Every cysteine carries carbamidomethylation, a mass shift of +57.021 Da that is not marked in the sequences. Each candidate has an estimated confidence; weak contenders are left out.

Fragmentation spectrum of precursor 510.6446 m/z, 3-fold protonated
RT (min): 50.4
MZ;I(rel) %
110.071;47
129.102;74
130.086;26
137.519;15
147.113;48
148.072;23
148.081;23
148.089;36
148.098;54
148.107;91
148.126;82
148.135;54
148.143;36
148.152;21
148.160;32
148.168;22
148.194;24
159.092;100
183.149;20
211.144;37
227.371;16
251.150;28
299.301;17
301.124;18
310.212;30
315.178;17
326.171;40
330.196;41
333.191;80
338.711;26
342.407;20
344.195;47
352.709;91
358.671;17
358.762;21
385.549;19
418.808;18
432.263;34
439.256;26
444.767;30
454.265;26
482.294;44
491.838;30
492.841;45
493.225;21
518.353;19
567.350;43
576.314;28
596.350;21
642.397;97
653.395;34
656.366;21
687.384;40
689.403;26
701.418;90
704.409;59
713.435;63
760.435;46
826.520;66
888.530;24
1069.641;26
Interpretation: KPLDLHLAPLVWK
Probability: 99%
PTMs: none; Calculated mass: 1528.9130 Da; Bonds covered: 10 of 12; Protein's organism: Homo sapiens; Precursor neutral mass: 1528.912 Da
What each peak is: {"159.092": "imm(W)", "642.397": "y5", "352.709": "b6++", "701.418": "y12++", "333.191": "y2", "129.102": "y1-H2O", "826.520": "y7", "713.435": "y6", "704.409": "b6", "147.113": "y1", "344.195": "b6-NH3++", "110.071": "imm(H)", "482.294": "y8++", "567.350": "b5", "326.171": "int(PLD)", "687.384": "b6-NH3", "211.144": "int(PL)", "432.263": "y3", "310.212": "int(PLV)", "444.767": "b8++", "576.314": "int(PLDLH)", "251.150": "int(LH)", "130.086": "y1-NH3", "454.265": "b4", "439.256": "int(PLDL)", "689.403": "int(PLDLHL)", "888.530": "b8", "596.350": "y10++", "183.149": "int(PL-CO)"}

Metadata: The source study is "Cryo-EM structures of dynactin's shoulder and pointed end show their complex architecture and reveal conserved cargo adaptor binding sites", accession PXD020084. Biological source: Homo sapiens. Recorded for this sample: run type: fraction series; material: purified dynactin complex from brain; treatment: BS3 crosslinking; dose: 1.5 mM BS3; time: 2 hours crosslinking at 4 °C; extract: strong cation exchange crosslink enrichment; fraction: SCX fractions 20-21. Cleavage enzyme: trypsin. The instrument used was Orbitrap Fusion Lumos.